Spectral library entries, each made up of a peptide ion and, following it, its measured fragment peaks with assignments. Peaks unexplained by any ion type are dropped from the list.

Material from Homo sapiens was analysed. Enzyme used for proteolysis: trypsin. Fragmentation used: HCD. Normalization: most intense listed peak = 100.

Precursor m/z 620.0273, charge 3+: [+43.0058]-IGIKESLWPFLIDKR
[
    120.081 <6> "F immonium"
    129.102 <7> "a1"
    143.118 <5> "int GI-CO"
    159.092 <96> "W immonium"
    171.113 <4> "int GI"
    175.119 <8> "y1"
    217.134 <15> "int PF-CO"
    245.128 <10> "int PF"
    303.214 <49> "y2"
    330.167 <4> "int ESL"
    358.214 <4> "int PFL"
    418.241 <7> "y3"
    444.770 <7> "y7++"
    531.326 <17> "y4"
    586.325 <5> "int PFLID"
    644.409 <27> "y5"
    654.340 <3> "b6-NH3"
    671.374 <4> "b6"
    784.457 <6> "b7"
    791.478 <28> "y6"
    888.532 <100> "y7"
    1074.610 <11> "y8"
]
Probability correct: 0.99

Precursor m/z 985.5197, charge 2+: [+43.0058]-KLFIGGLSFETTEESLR
[
    120.081 <100> "F immonium"
    144.113 <39> "a1"
    175.119 <37> "y1"
    228.134 <14> "int IGG"
    233.165 <42> "int LF-CO"
    257.197 <56> "a2"
    261.160 <19> "int LF"
    268.166 <65> "b2-NH3"
    285.192 <52> "b2"
    288.203 <7> "y2"
    375.203 <7> "int FIGG"
    375.235 <23> "y3"
    404.265 <5> "a3"
    415.234 <74> "b3-NH3"
    432.260 <60> "b3"
    504.278 <30> "y4"
    633.322 <7> "y5"
    642.362 <5> "b6-NH3"
    734.368 <17> "y6"
    835.417 <34> "y7"
    946.449 <6> "y8-H2O"
    964.458 <22> "y8"
    1111.525 <32> "y9"
    1198.558 <60> "y10"
    1311.640 <9> "y11"
    1368.665 <20> "y12"
    1425.687 <77> "y13"
    1538.771 <23> "y14"
    1685.833 <9> "y15"
]
Probability correct: 0.99

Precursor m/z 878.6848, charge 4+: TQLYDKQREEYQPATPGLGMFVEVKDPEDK
[
    104.053 <12> "M immonium"
    120.081 <49> "F immonium"
    129.102 <17> "y1-H2O"
    136.076 <9> "Y immonium"
    147.113 <12> "y1"
    230.113 <50> "b2"
    262.139 <34> "y2"
    270.145 <11> "int PAT"
    343.197 <27> "b3"
    488.235 <100> "y4"
    726.030 <7> "b19+++"
    727.852 <8> "b11++"
    731.357 <17> "y6"
    791.878 <37> "b12++"
    830.426 <19> "y7"
    830.917 <24> "y15++"
    831.420 <40> "y15++ iso1"
    875.925 <12> "b14++"
    917.444 <12> "b15-H2O++"
    926.449 <32> "b15++"
    959.469 <36> "y8"
    965.486 <31> "y18++"
    1003.487 <20> "b17++"
    1008.839 <20> "b26+++"
    1058.536 <26> "y9"
    1088.540 <26> "b19++"
    1154.058 <20> "b20++"
    1205.603 <14> "y10"
    1227.603 <11> "b21++"
    1582.749 <12> "b12"
]
Probability correct: 0.99